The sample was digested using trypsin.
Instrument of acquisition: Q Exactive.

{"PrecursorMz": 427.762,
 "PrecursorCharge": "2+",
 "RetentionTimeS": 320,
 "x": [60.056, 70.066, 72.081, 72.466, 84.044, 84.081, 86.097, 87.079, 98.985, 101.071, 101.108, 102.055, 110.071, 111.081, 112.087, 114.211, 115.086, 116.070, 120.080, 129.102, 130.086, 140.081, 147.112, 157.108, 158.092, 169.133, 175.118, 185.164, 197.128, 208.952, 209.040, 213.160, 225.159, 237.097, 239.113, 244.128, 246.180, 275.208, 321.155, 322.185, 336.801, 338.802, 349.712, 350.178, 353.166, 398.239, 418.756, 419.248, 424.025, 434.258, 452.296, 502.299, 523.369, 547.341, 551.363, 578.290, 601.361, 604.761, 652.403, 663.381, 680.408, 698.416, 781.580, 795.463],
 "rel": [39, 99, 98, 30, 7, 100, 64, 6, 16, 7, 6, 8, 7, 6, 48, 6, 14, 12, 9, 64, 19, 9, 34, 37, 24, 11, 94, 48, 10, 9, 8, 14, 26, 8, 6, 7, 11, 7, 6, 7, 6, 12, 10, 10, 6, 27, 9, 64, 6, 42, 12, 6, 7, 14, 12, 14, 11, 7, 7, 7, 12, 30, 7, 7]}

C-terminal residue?
Arginine (R)

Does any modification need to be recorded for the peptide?
No reportable modification.

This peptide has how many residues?
Peptide length = 7 residues.

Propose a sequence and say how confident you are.
  RPVVVER	very high

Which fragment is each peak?
Imm-P	70.066
Imm-V	72.081
Imm-E-18	84.044
Imm-E	102.055
Imm-R-17	112.087
y1-18	157.108
y1-17	158.092
y1	175.118
y6^2+	349.712
parent-18^2+	418.756
parent-17^2+	419.248
b4	452.296
y4	502.299
a5	523.369
b5	551.363
y5	601.361
b6-17	663.381
b6	680.408
y6	698.416

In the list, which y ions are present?
y1, y4, y5 and y6.

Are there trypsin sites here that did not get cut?
Missed cleavages: none.

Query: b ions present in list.
b4, b5 and b6.

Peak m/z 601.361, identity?
m/z 601.361: y5, the last 5 residues (VVVER), charge 1+.